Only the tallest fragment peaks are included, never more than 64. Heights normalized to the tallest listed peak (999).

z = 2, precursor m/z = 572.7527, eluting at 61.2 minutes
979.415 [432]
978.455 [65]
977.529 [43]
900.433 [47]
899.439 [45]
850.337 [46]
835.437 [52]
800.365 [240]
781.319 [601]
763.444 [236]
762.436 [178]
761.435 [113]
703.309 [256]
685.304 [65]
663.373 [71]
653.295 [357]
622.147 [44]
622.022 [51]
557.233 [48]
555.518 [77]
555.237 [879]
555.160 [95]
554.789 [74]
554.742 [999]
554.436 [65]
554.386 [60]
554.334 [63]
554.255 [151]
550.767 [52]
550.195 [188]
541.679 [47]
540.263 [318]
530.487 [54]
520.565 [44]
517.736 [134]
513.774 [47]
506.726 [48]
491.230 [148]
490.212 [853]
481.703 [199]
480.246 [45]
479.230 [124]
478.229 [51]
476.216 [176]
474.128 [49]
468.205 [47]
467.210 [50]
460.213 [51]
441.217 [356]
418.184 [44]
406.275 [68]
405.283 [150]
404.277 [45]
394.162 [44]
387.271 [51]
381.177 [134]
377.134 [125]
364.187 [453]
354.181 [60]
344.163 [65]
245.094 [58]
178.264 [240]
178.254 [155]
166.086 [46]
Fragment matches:
166.086	y_1+ +F
364.187	y_3+ +PT
478.229	y_4+ +N
781.319	b_6+
979.415	b_8+ +PT
460.213	y_4-H2O+
Candidate: QYLM(ox)DNPTF
How sure: 0.60
Other contenders: SKM(ox)QPDEFF, 0.05
Another sequence also explains some of the peaks.

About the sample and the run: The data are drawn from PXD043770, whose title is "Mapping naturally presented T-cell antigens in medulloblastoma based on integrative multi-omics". Species: Homo sapiens. Sample details: material: brain tumor tissue; clinical group: medulloblastoma; extract: HLA class I immunoprecipitation (W6/32). Was there a digestion step? No, the peptides were measured without protease treatment. Instrument: Orbitrap Fusion Lumos (fragmentation by CID).